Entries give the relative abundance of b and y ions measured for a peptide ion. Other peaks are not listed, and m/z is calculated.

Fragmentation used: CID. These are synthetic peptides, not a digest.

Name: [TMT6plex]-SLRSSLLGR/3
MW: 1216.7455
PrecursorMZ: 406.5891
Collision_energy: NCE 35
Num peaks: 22
173.12 13 y3(2+)
175.12 24 y1
229.66 11 y4(2+)
232.14 30 y2
273.17 6 y5(2+)
293.70 100 b3(2+)
316.69 5 y6(2+)
317.20 15 b1
337.21 14 b4(2+)
345.22 92 y3
380.73 23 b5(2+)
394.74 29 y7(2+)
430.29 43 b2
437.27 35 b6(2+)
451.28 11 y8(2+)
458.31 46 y4
493.81 94 b7(2+)
522.32 95 b8(2+)
545.34 67 y5
586.39 1 b3
632.37 56 y6
873.54 1 b6

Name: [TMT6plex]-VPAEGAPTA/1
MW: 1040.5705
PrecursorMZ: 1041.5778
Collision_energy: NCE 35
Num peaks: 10
329.24 12 b1
426.29 18 b2
497.33 6 b3
545.26 1 y6
626.37 23 b4
683.39 21 b5
713.35 63 y8
754.43 100 b6
851.48 2 b7
952.53 12 b8

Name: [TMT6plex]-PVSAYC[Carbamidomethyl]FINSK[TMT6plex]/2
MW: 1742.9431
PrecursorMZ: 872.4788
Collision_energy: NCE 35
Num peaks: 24
327.22 4 b1
376.28 100 y1
426.29 73 b2
463.31 55 y2
499.27 2 y6(2+)
513.32 87 b3
577.35 97 y3
584.36 85 b4
616.32 3 y8(2+)
659.84 3 y9(2+)
690.43 56 y4
709.37 5 y10(2+)
747.42 75 b5
837.50 73 y5
907.45 58 b6
997.53 91 y6
1054.52 61 b7
1160.60 91 y7
1167.61 62 b8
1231.63 55 y8
1281.65 35 b9
1318.67 97 y9
1368.68 38 b10
1417.73 14 y10

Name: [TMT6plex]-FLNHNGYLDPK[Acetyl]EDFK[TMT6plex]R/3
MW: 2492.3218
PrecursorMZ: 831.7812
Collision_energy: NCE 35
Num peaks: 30
340.23 5 y3(2+)
377.24 2 b1
397.74 2 y4(2+)
428.24 1 b5(2+)
456.75 2 b6(2+)
490.32 1 b2
538.28 2 b7(2+)
594.82 3 b8(2+)
595.84 100 y7(2+)
604.37 3 b3
652.34 6 b9(2+)
653.35 1 y8(2+)
679.45 2 y3
700.86 1 b10(2+)
709.90 1 y9(2+)
741.42 2 b4
791.43 2 y10(2+)
794.47 3 y4
819.94 1 y11(2+)
855.47 1 b5
876.96 3 y12(2+)
945.49 2 y13(2+)
1002.51 3 y14(2+)
1059.05 3 y15(2+)
1075.55 1 b7
1160.11 4 b15(2+)
1188.64 2 b8
1190.67 6 y7
1303.66 25 b9
1305.70 5 y8

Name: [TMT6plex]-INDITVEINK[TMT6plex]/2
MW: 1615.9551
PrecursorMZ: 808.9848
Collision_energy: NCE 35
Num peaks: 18
343.25 10 b1
376.28 10 y1
457.30 9 b2
490.32 17 y2
572.32 100 b3
603.40 24 y3
685.41 18 b4
732.45 26 y4
786.46 22 b5
831.51 11 y5
885.52 12 b6
932.56 32 y6
1014.57 24 b7
1045.65 65 y7
1127.65 12 b8
1160.67 6 y8
1241.69 6 b9
1274.72 17 y9